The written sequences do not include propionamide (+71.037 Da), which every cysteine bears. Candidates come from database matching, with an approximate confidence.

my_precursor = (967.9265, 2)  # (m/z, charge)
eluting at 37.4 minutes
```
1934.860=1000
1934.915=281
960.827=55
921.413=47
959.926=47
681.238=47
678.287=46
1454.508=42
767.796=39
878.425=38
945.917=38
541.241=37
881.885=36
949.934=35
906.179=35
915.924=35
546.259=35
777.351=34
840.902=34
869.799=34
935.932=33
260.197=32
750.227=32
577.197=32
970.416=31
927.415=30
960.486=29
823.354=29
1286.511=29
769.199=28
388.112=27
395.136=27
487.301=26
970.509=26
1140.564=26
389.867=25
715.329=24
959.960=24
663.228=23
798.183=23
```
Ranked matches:
1) EAYDSDNPQHEEM(ox)LLK (confidence 90%)
Molecular formula: C81H123N21O32S | Calculated mass: 1933.8364 Da | Precursor mass error: +1.1 ppm | Backbone bonds with an ion: 4 of 15 | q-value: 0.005 | Protein match: ELMO domain-containing protein 1 (ELMOD1, Q8N336) | Protein positions: 125-140
Peak labels:
y2: 260.197
b6-H2O: 663.228
b6: 681.238
y13-H2O++: 777.351
precursor-CH4SO++: 935.932
y9: 1140.564
b11: 1286.511

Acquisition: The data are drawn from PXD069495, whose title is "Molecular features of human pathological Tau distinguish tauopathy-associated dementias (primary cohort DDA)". The sample was taken from Homo sapiens. Experimental condition: material: cerebral cortex; clinical group: chronic traumatic encephalopathy; extract: sarkosyl-insoluble fraction. The peptides come from proteins digested with trypsin. Measured on timsTOF Pro.